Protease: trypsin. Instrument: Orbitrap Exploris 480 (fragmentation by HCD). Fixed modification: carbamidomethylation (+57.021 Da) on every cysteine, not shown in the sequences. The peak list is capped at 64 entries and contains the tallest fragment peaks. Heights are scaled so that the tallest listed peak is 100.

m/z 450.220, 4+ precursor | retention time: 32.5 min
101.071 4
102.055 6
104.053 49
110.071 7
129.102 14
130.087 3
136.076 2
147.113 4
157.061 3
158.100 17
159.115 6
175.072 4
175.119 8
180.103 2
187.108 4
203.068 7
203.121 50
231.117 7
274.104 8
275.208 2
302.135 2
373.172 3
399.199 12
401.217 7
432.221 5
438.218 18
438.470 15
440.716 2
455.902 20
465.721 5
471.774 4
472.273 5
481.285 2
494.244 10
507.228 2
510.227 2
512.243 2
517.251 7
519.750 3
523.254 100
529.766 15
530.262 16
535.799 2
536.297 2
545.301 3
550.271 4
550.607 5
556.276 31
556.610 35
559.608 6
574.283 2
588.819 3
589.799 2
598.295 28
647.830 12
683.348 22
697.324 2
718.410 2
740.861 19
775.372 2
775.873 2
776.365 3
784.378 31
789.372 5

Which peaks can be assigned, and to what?
175.12 is y1 | 401.22 is y3 | 530.26 is y4 | 465.72 is y7 2+ | 529.77 is y8 2+ | 598.30 is y9 2+ | 399.20 is y9 3+ | 647.83 is y10 2+ | 432.22 is y10 3+ | 683.35 is y11 2+ | 455.90 is y11 3+ | 740.86 is y12 2+ | 494.24 is y12 3+ | 784.38 is y13 2+ | 523.25 is y13 3+ | 556.28 is y14 3+ | 231.12 is b2 | 512.24 is y4-H2O | 775.37 is y13-H2O 2+ | 203.12 is a2 | 159.12 is internal VS-CO | 175.07 is internal SD-CO | 187.11 is internal VS | 203.07 is internal SD | 274.10 is internal SDA | 302.14 is internal VSD | 373.17 is internal VSDA | 102.06 is imm. E | 104.05 is imm. M | 110.07 is imm. H | 556.61 is y14 3+ iso1 | 775.87 is y13-H2O 2+ iso1

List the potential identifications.
MVSDAVHKREDEPER (secure, 99%)

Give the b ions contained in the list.
b2.

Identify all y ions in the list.
y1, y3, y4, y7, y8, y9, y10, y11, y12, y13 and y14.

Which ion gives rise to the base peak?
mz=523.254; ion=y13 3+; description=the last 13 residues (SDAVHKREDEPER), charge 3+

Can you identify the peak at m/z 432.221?
At m/z 432.221: y10 3+, corresponding to the last 10 residues (VHKREDEPER), charge 3+.